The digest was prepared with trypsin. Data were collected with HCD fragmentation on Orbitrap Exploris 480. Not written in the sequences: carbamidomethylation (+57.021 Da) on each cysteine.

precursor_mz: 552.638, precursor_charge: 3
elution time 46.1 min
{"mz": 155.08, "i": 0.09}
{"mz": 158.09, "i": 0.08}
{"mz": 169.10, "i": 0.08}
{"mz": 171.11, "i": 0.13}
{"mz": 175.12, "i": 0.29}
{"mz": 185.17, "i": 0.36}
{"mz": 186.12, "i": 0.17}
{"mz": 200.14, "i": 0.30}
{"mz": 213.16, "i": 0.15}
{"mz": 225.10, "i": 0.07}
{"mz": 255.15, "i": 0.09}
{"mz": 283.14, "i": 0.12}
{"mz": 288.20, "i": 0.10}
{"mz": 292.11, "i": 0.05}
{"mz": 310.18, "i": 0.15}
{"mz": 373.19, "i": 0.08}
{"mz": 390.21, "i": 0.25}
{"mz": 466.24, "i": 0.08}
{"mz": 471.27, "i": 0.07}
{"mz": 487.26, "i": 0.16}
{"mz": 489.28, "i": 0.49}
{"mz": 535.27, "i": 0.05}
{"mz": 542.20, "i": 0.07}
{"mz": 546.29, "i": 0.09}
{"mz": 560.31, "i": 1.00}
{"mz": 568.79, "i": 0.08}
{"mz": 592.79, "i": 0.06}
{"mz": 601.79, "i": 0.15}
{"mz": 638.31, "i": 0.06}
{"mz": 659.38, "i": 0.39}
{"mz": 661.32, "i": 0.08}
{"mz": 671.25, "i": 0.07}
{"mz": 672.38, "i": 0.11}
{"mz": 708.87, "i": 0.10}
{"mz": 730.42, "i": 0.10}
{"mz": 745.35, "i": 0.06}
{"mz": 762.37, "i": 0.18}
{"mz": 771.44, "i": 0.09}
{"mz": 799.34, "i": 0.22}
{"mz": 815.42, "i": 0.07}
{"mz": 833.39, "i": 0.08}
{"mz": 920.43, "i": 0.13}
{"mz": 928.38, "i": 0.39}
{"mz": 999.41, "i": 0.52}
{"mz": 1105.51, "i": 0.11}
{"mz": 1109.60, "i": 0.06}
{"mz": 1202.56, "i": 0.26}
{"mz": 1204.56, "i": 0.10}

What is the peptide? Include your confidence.
IVLKPGQSATDEEIR
Confidence: 0.99
Could also be: none in contention

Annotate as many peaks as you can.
[(158.09, "y1-NH3"), (175.12, "y1"), (185.17, "a2"), (213.16, "b2"), (283.14, "internal-PGQ"), (288.20, "y2"), (546.29, "y4"), (592.79, "y11-H2O++"), (601.79, "y11++"), (661.32, "y5"), (745.35, "y6-NH3"), (762.37, "y6"), (833.39, "y7"), (920.43, "y8"), (1105.51, "y10"), (1202.56, "y11")]

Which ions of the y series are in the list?
y1, y2, y4, y5, y6, y7, y8, y10 and y11.

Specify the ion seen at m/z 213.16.
What appears at m/z 213.16 is b2, namely the first 2 residues (IV), charge 1+.